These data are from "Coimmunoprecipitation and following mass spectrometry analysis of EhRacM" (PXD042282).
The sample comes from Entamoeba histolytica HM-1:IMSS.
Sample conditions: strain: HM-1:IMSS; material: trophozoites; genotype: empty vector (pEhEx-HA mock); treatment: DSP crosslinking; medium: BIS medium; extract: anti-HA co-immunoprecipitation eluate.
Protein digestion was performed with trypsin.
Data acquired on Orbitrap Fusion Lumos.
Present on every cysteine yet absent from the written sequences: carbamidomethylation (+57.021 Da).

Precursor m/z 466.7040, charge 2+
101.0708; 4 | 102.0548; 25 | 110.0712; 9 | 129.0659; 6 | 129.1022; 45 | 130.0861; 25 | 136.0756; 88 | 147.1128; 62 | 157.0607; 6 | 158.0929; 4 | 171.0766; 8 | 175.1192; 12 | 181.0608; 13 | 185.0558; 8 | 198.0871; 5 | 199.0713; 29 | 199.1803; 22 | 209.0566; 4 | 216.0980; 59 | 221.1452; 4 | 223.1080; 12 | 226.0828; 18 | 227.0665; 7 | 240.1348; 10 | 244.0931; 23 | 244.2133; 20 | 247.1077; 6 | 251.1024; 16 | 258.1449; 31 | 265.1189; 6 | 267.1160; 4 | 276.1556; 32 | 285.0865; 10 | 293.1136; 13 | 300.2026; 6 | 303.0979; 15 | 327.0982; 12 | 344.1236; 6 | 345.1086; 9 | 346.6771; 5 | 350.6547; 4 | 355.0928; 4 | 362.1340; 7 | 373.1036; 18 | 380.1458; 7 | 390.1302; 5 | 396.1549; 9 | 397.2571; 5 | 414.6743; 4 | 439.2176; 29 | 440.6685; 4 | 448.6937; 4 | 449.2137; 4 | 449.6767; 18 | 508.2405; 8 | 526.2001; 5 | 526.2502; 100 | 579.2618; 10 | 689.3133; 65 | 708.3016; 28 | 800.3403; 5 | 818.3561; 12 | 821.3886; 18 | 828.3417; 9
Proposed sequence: NEYSYEK
Reliability: 0.99
Mods: none
Molecular formula: C41H57N9O16
Theoretical neutral mass: 931.3923 Da
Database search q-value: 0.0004
Residues whose order the peaks leave open: none
What each peak is: 526.2502 y4, 136.0756 immonium Y, 689.3133 y5, 147.1128 y1, 216.0980 a2, 129.1022 y1-H2O, 276.1556 y2, 258.1449 y2-H2O, 439.2176 y3, 102.0548 immonium E, 130.0861 y1-NH3, 244.0931 b2, 226.0828 b2-H2O, 251.1024 int(YS), 293.1136 int(EY), 223.1080 int(YS-CO), 818.3561 y6, 508.2405 y4-H2O, 362.1340 int(EYS-H2O), 380.1458 int(EYS), 227.0665 b2-NH3, 265.1189 int(EY-CO), 390.1302 b3-NH3, 800.3403 y6-H2O